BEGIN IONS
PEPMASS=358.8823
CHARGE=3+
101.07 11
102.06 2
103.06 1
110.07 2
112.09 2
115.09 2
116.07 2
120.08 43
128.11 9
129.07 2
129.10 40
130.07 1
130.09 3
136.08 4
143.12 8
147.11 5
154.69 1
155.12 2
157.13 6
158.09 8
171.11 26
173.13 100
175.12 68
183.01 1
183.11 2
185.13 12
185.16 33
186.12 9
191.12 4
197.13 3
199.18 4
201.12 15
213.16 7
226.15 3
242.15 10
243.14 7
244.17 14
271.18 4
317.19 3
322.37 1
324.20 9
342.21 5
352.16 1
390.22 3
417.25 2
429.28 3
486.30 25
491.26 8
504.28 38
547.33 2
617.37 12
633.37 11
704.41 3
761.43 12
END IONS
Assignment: TVLGAFGGKPK (very strong, 99%)
Mods: none | Elemental formula: C50H83N13O13 | Precursor mass error: +1.6 ppm | Intensity explained: 49% | Bond coverage: 8 of 10 | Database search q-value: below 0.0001 | Organism: Bacillus subtilis | Stretches of unproven order: T1-V2, G8-K9
Marked peaks: 120.08 -> imm F, 129.10 -> y_1-H2O, 130.09 -> y_1-NH3, 147.11 -> y_1, 173.13 -> a_2, 183.11 -> b_2-H2O, 201.12 -> b_2, 226.15 -> y_2-H2O, 242.15 -> int. LGA, 243.14 -> int. GGK, 244.17 -> y_2, 317.19 -> y_6++, 390.22 -> int. FGGK, 429.28 -> y_4, 486.30 -> y_5, 633.37 -> y_6, 704.41 -> y_7, 761.43 -> y_8

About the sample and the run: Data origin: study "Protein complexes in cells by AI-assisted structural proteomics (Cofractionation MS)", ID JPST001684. Organism: Bacillus subtilis subsp. subtilis str. 168. The peptides result from digestion with trypsin. The peptides were measured on Q Exactive.